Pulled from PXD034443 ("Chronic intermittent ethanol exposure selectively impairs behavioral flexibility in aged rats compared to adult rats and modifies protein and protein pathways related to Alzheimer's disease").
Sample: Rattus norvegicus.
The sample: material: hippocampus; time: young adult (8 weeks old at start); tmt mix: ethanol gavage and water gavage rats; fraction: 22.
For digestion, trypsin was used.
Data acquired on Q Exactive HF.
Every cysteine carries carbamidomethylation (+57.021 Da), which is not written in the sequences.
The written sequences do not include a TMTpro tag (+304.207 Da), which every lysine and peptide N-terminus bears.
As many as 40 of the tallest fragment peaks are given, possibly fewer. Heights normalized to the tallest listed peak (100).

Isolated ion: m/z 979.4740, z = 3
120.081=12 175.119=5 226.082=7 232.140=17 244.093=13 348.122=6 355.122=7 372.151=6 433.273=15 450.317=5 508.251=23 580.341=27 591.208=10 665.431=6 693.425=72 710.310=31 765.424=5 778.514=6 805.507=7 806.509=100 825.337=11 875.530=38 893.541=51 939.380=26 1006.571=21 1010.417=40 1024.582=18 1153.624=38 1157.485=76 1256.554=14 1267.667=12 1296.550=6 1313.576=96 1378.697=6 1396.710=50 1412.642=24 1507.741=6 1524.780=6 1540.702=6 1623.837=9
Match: QFLISMENEQVGVFANDSDFEGR
ID confidence: 0.99
Other candidates: none
PTMs: only the fixed ones
Formula: C122[13C]7H195N31[15N]2O43S
Calculated monoisotopic mass: 2935.3983 Da
Precursor error: +0.6 ppm
Share of listed intensity explained: 96%
Bond coverage: 20 of 22
Source protein: A-kinase anchor protein 5 (Akap5, P24587)
Location: 648-670
Protein's organism: Rattus norvegicus
Order not fixed by the main ion series: S18-D19, F20-E21
Ions assigned:
| m/z | ion |
|---|---|
| 806.509 | b4 |
| 1313.576 | y12 |
| 1157.485 | y10 |
| 693.425 | b3 |
| 893.541 | b5 |
| 1396.710 | b9 |
| 1010.417 | y9 |
| 1153.624 | b7 |
| 875.530 | b5-18 |
| 710.310 | y6 |
| 580.341 | b2 |
| 939.380 | y8 |
| 1412.642 | y13 |
| 508.251 | y4 |
| 1006.571 | b6-18 |
| 1024.582 | b6 |
| 232.140 | y2 |
| 433.273 | b1 |
| 1256.554 | y11 |
| 244.093 | internal EN |
| 120.081 | F immonium |
| 1267.667 | b8 |
| 825.337 | y7 |
| 1623.837 | b11 |
| 226.082 | internal EN-18 |
| 1378.697 | b9-18 |
| 372.151 | internal NEQ |
| 665.431 | a3 |
| 348.122 | internal SME |
| 1507.741 | b10-17 |
| 1540.702 | y14 |
| 1296.550 | y12-17 |
| 778.514 | a4 |
| 1524.780 | b10 |
| 175.119 | y1 |